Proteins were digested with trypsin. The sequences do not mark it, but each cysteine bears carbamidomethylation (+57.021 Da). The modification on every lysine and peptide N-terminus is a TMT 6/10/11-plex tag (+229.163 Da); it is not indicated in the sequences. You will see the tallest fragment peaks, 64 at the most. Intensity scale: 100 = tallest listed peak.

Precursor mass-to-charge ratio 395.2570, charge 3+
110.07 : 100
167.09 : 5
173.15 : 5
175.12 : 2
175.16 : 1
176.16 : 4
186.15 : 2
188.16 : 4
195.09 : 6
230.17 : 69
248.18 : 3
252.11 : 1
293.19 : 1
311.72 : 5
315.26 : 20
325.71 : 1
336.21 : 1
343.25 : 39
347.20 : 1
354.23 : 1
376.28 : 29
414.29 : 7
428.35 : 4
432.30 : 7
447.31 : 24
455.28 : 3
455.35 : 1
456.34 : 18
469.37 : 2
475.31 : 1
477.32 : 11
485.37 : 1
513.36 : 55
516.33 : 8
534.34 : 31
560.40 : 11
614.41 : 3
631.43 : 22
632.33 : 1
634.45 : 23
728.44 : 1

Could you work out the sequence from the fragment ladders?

At charge 3+, a precursor m/z of 395.2570 gives a neutral mass of 1182.749 Da.

The y-ion series, read from the C-terminus, with a start of 19.018 (water plus a proton):
y1 376.28: +357.26 = K(+229.16)
y2 477.32: +101.04 = T
y3 534.34: +57.02 = G
y5 728.44: +194.10 = tentatively G + H, or P + P, order unknown
The whole peptide (MH+) lies 455.32 above the last y ion, matching maybe L/I + L/I, after taking off the terminal +229.16

We read the b series from the N-terminus, starting from a proton (1.007):
b1 343.25: +342.24 = L/I with the terminal +229.16
b2 456.34: +113.09 = L/I
b3 513.36: +57.02 = G

Joining the ladders at b 513.36 and y 534.34: 137.06 = H

The assignment is LIGHGTK, and calculation gives its mass as 1182.749 Da. The masses do not tell L from I, so that choice is not read from the ladders.

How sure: firm
Marked peaks: 110.07 -> immonium H | 167.09 -> GH-CO internal | 195.09 -> GH internal | 230.17 -> intact tag | 252.11 -> GHG internal | 315.26 -> a1 | 325.71 -> b4^2 | 336.21 -> y4^2 | 343.25 -> b1 | 354.23 -> b5^2 | 376.28 -> y1 | 428.35 -> a2 | 456.34 -> b2 | 477.32 -> y2 | 485.37 -> a3 | 513.36 -> b3 | 516.33 -> y3-H2O | 534.34 -> y3 | 728.44 -> y5